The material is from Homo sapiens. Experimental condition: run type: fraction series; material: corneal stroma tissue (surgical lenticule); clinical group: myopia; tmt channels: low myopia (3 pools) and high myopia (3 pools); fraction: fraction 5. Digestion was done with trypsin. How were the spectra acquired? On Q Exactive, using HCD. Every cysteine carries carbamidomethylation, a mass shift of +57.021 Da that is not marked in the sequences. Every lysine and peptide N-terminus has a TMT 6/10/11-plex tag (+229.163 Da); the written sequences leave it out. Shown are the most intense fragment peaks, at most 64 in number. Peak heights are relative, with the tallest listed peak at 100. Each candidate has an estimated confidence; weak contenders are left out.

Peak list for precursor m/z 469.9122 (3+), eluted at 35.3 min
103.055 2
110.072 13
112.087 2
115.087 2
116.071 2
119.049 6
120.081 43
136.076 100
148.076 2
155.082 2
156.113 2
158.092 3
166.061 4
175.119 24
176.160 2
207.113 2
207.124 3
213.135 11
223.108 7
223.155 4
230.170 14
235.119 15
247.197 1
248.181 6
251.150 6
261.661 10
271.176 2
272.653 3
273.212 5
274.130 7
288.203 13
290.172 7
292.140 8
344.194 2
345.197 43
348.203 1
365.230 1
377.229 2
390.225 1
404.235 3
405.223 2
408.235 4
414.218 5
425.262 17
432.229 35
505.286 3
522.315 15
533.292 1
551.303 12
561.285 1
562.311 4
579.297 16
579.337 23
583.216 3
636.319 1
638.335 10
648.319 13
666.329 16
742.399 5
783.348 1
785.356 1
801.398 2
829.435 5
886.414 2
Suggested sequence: DSFSYGPHLR 99%
Calculated monoisotopic mass: 1406.7146 Da | Mass error: +0.2 ppm | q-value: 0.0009 | Protein's organism: Homo sapiens | Observed mass: 1406.715 Da | Order not shown by the fragments: none
Peak assignments: y1 (175.119), y2 (288.203), y3 (425.262), y3^2 (213.135), y4 (522.315), y4^2 (261.661), y5 (579.337), y5^2 (290.172), y6 (742.399), y7 (829.435), b1 (345.197), b2 (432.229), b3 (579.297), b4 (666.329), b6 (886.414), y1-NH3 (158.092), y2-NH3 (271.176), y3-NH3 (408.235), y4-NH3 (505.286), y5-NH3 (562.311), b2-H2O (414.218), b3-H2O (561.285), b4-H2O (648.319), a2 (404.235), a3 (551.303), a4 (638.335), int GP (155.082), int PH-CO (207.124), int HL-CO (223.155), int PH (235.119), int HL (251.150), int GPH (292.140), int PHL (348.203), int GPHL (405.223), immonium H (110.072), immonium R-NH3 (112.087), immonium F (120.081), immonium Y (136.076), tag ion (230.170)